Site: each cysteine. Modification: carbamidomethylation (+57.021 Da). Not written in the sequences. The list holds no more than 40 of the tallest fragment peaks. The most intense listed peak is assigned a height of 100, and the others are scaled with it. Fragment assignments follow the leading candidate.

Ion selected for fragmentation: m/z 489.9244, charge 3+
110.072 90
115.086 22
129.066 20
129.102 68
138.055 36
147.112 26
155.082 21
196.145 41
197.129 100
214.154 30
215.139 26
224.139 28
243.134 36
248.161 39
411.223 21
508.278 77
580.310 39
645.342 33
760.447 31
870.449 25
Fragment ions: immonium H = 110.072; y1-H2O = 129.102; y1 = 147.112; a2 = 214.154; LE-CO internal = 215.139; b2-H2O = 224.139; LE internal = 243.134; y2 = 248.161; y3 = 411.223; y4 = 508.278; b5-H2O = 580.310; y5 = 645.342; y7 = 870.449
Interpretation: QILENPQHPYTK
Match probability: 0.80
Next best: EILQNPQHPYTK - 0.10
Different peptides fit this precursor.
Observed mass: 1466.751 Da

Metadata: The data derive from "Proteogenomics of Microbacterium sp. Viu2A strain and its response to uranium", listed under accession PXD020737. Biological source: Microbacterium sp. Sample details: strain: Viu2A. The digest was prepared with trypsin. Instrument for these spectra: Q Exactive HF.